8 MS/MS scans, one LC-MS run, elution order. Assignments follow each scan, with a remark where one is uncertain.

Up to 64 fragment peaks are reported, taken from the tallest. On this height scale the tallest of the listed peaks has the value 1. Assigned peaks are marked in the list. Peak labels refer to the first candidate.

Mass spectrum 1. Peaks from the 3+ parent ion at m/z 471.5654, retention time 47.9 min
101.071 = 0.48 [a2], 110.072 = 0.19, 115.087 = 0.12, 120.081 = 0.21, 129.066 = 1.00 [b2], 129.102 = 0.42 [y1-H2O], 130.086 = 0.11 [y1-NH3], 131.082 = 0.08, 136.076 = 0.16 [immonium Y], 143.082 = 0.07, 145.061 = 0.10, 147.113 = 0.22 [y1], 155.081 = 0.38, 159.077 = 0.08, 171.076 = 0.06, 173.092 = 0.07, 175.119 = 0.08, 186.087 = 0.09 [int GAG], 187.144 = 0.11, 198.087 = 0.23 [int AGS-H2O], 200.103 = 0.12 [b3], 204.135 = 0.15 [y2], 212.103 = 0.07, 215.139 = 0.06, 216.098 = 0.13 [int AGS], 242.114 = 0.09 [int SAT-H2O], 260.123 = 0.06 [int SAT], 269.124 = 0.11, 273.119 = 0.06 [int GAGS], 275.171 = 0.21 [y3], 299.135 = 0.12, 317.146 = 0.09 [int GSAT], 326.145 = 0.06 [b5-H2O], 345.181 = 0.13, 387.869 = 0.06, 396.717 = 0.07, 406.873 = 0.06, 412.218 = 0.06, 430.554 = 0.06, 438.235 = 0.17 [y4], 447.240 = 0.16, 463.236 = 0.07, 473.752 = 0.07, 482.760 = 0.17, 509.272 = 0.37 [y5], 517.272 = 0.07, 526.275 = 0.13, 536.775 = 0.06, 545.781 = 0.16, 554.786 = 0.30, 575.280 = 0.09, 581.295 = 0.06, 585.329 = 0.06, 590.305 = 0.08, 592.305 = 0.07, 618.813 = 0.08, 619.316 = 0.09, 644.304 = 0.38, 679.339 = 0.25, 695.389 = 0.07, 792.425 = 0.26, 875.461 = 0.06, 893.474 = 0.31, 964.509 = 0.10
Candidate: AGAGSATLSM(+57.02)AYAGK (tentative); else (+57.02)-AGAGSATLSMAYAGK (speculative)
Observed mass: 1411.674 Da

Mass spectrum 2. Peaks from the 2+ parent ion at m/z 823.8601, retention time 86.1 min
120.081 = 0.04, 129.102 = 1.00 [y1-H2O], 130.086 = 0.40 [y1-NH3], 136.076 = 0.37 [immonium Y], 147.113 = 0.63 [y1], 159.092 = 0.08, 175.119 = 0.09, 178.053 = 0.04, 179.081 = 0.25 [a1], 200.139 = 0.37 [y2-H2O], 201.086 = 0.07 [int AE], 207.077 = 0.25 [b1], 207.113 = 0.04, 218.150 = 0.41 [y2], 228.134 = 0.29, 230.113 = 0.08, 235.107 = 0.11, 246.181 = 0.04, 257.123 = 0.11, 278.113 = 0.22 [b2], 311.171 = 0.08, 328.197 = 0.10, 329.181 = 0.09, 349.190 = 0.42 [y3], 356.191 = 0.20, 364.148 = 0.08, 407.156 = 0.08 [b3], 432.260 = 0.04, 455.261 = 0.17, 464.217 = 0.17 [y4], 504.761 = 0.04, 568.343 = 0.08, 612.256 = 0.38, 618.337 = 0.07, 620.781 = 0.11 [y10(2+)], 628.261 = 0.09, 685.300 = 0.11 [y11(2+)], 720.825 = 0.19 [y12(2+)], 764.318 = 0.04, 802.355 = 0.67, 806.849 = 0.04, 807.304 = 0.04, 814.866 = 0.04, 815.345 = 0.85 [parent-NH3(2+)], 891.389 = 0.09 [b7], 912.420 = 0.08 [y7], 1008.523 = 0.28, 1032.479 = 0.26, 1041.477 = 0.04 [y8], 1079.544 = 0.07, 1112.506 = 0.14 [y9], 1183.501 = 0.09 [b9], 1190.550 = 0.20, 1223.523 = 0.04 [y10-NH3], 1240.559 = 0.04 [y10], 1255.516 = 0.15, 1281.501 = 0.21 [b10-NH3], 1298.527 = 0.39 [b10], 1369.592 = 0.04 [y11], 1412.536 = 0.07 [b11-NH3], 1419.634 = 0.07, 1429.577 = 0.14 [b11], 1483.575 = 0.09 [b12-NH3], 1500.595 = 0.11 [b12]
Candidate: (+43.01)-YAEQAERYEDMAK (good)
Observed mass: 1645.706 Da

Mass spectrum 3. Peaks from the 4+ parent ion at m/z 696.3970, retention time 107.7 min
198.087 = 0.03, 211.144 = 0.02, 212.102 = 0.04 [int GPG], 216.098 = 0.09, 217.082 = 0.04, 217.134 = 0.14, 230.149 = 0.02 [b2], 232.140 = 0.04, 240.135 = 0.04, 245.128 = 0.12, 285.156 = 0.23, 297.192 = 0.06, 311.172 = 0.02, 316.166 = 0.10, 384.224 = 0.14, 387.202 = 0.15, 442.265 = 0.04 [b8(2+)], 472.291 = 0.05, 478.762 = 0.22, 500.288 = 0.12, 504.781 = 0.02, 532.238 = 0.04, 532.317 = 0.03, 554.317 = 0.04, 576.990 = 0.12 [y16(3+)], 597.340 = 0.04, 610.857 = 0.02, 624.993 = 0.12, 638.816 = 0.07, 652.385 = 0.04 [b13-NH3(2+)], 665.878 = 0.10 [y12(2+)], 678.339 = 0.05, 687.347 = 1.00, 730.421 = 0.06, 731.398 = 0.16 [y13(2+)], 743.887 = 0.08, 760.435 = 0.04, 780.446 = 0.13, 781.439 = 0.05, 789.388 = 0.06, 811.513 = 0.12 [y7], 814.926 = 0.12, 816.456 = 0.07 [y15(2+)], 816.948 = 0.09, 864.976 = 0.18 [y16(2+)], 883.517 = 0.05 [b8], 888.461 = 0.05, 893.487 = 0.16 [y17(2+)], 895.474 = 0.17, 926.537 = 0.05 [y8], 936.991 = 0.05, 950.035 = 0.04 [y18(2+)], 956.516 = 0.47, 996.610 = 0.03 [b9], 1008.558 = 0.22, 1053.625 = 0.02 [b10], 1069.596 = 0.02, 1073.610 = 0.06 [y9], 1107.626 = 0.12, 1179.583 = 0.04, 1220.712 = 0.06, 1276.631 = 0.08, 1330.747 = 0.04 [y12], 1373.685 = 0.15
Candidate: TKKPLSVELGPGIMGSIFDGIQRPLK at M+1 (good)
Observed mass: 2781.559 Da (M+1 peak)

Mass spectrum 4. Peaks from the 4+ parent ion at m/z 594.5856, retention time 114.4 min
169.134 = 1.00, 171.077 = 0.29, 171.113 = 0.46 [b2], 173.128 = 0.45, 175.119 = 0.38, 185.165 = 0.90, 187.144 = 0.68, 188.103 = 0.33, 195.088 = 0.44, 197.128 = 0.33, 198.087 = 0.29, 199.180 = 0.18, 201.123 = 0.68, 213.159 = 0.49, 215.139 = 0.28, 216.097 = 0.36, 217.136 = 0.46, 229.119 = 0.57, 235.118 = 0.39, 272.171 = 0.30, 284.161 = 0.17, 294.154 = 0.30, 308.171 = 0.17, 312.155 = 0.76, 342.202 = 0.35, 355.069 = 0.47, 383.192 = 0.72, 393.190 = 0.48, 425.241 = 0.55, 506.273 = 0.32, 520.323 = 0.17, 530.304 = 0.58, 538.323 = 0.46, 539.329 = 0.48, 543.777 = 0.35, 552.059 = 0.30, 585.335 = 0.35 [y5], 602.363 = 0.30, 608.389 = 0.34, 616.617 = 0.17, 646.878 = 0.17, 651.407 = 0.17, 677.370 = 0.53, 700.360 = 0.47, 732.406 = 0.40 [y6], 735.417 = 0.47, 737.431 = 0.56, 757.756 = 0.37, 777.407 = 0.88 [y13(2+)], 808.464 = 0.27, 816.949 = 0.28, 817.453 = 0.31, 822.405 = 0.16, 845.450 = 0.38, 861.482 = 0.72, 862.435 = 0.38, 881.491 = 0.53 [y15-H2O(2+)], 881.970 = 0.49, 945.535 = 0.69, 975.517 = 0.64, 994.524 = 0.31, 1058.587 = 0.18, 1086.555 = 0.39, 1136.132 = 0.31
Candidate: AVPVDLLLPNKTYAFFSHTIK at M+1 (tentative)
Observed mass: 2374.313 Da (M+1 peak)

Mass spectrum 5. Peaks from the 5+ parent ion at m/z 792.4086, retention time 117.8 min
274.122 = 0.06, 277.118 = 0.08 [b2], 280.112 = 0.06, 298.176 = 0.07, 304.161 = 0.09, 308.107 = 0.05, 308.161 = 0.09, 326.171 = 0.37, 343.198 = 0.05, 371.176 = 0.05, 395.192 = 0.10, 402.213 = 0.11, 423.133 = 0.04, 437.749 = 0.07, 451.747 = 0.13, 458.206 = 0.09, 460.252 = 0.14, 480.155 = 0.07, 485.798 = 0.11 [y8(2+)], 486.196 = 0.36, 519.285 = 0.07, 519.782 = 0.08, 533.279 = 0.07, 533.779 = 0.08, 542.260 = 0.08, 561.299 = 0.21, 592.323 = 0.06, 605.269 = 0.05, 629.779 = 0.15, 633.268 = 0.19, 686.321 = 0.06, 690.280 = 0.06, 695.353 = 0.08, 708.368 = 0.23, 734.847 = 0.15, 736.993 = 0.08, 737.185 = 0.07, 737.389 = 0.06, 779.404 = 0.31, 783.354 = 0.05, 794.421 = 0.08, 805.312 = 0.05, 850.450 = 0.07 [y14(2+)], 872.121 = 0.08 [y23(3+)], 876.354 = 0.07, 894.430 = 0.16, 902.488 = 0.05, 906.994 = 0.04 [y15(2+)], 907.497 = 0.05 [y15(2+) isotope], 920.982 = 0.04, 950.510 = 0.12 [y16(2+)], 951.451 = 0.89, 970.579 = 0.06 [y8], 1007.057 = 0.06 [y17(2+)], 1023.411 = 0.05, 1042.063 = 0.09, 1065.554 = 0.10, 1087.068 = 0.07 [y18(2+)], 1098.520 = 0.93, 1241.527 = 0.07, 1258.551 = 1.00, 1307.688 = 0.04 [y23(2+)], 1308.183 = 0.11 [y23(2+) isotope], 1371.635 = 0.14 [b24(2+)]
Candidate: FEPPIFHPNVYPSGTVC(+57.02)LSLLDEEKDWRPAVTIK at M+3 (fair); else FEPPIFHPN(+0.98)VYPSGTVC(+57.02)LSLLDEEKDWRPAVTIK at M+2 (speculative)
Observed mass: 3957.007 Da (M+3 peak)

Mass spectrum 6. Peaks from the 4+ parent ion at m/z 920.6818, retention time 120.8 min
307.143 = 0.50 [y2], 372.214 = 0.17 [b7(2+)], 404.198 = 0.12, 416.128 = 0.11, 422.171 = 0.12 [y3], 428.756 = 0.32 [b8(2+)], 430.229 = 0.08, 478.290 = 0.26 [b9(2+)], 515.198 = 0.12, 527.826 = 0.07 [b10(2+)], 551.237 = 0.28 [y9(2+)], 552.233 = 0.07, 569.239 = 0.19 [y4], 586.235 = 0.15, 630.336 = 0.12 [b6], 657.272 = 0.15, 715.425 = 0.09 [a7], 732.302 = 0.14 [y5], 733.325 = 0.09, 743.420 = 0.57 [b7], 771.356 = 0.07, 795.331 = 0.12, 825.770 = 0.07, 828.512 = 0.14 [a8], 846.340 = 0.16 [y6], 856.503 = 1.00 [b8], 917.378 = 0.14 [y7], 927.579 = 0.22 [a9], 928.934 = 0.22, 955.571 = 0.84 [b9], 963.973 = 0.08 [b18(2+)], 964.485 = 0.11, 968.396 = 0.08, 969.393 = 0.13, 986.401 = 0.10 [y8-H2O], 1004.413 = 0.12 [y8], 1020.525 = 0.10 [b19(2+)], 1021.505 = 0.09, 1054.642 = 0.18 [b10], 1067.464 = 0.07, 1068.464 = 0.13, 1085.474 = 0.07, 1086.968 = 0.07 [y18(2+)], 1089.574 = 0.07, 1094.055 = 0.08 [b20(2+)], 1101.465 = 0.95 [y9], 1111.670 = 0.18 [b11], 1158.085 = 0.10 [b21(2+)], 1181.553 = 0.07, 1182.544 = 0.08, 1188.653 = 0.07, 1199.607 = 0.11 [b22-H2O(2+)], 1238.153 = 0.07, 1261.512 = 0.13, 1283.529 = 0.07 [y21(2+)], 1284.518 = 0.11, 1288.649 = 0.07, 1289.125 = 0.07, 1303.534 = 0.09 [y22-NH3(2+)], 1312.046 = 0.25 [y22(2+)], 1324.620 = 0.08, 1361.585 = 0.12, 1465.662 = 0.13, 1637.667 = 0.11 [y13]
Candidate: RPYGVGLLVVGYDDMGPHIFQTC(+57.02)PSANYFDC(+57.02)K at M+3 (firm)
Observed mass: 3678.698 Da (M+3 peak)

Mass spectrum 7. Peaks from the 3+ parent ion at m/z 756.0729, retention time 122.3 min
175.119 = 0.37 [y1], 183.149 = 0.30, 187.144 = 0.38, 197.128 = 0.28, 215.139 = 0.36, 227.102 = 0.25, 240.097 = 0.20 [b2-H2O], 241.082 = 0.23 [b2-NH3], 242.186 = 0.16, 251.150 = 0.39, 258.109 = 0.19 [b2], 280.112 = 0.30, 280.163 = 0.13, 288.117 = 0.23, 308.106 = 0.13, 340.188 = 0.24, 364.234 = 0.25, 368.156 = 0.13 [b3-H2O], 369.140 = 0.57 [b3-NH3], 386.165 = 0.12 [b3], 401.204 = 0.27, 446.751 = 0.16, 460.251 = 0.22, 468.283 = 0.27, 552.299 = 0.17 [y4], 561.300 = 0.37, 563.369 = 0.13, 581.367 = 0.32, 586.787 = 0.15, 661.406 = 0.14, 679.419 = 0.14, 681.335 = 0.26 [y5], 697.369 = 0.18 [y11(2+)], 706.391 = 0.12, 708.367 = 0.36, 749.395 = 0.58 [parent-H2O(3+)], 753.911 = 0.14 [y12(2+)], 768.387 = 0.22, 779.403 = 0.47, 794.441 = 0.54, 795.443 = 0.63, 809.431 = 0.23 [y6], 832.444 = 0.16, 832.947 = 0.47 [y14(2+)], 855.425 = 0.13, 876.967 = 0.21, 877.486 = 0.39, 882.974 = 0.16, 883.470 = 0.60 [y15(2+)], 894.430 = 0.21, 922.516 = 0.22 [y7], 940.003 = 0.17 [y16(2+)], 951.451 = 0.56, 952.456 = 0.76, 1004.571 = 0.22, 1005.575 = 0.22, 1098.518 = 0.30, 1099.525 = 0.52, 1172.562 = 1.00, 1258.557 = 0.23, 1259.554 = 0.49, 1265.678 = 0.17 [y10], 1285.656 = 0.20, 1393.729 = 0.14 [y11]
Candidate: QEQLTGTIQN(+0.98)DILKEFMVR at M+2 (tentative); else QEQLTGTIQ(+0.98)NDILKEFMVR at M+2 (speculative); else QEQLTGTIQNDILKEFMVR at M+3 (speculative)
Observed mass: 2265.197 Da (M+2 peak)

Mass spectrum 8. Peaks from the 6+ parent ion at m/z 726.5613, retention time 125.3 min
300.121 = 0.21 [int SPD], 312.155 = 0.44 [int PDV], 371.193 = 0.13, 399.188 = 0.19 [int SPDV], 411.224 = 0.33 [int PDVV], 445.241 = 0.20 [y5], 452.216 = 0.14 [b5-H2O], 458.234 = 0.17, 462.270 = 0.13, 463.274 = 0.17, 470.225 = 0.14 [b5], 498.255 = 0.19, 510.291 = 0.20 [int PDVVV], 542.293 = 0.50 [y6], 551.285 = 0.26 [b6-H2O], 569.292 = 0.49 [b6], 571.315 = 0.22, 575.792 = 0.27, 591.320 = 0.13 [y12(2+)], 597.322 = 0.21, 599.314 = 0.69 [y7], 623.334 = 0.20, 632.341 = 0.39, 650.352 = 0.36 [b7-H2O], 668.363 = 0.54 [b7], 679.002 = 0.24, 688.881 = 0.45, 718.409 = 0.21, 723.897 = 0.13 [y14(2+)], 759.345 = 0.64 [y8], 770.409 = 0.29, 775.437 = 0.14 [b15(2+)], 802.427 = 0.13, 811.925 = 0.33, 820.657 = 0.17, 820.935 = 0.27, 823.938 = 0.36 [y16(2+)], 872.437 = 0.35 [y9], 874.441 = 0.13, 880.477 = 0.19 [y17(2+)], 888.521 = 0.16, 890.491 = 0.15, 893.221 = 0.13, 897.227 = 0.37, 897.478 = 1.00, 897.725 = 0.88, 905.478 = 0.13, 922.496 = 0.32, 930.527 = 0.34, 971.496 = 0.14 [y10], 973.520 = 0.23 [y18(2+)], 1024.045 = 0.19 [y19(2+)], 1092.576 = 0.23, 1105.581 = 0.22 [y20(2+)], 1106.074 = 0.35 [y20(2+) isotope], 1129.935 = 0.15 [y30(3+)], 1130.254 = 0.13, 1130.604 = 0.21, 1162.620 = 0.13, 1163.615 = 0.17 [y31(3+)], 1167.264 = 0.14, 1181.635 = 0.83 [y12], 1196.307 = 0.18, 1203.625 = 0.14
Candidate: VASPDVVVPTLDTVRHETLLYTWLAEHKPLVLC(+57.02)GPPGSGK at M+2 (good)
Observed mass: 4353.324 Da (M+2 peak)

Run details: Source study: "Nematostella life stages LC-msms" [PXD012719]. Source organism: Nematostella vectensis. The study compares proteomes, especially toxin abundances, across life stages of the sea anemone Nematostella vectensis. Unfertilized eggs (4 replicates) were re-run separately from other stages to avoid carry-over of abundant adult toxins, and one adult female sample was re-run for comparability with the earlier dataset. Protease for the digest: trypsin. The mass spectrometer used was Q Exactive, with HCD as the fragmentation method.